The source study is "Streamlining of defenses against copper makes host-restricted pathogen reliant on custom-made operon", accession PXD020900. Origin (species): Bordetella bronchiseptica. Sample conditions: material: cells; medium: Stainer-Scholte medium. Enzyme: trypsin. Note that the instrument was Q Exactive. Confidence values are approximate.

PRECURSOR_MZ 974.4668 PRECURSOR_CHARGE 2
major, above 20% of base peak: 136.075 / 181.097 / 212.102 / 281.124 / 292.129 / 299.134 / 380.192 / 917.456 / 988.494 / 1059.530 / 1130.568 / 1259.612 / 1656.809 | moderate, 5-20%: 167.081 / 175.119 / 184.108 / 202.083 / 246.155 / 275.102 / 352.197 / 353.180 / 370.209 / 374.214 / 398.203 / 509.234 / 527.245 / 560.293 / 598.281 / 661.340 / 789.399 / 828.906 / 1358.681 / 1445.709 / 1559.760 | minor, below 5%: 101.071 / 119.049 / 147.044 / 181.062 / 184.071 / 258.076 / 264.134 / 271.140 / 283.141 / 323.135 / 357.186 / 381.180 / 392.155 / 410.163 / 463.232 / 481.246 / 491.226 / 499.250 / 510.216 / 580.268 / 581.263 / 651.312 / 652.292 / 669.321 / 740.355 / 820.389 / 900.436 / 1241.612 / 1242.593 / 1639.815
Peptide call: YQPNSVEAAAQQTWQAR (0.99)
Mods: none | Chemical formula: C84H126N26O28 | Theoretical neutral mass: 1946.9235 Da | Explained intensity: 78% | Bonds covered: 15 of 16 | Neutral mass: 1946.919 Da | Residues whose order the peaks leave open: Y1-Q2
Ion assignments: 175.12 y1 | 246.16 y2 | 374.21 y3 | 560.29 y4 | 661.34 y5 | 789.40 y6 | 917.46 y7 | 988.49 y8 | 1059.53 y9 | 1130.57 y10 | 1259.61 y11 | 1358.68 y12 | 1445.71 y13 | 1559.76 y14 | 1656.81 y15 | 828.91 y15(2+) | 292.13 b2 | 357.19 y3-17 | 900.44 y7-17 | 1242.59 y11-17 | 820.39 y15-17(2+) | 275.10 b2-17 | 264.13 a2 | 184.07 int(NS-18) | 184.11 int(PN-28) | 202.08 int(NS) | 212.10 int(PN) | 271.14 int(AAQ) | 281.12 int(PNS-18) | 299.13 int(PNS) | 398.20 int(PNSV) | 527.25 int(PNSVE) | 598.28 int(PNSVEA) | 101.07 immonium Q | 136.08 immonium Y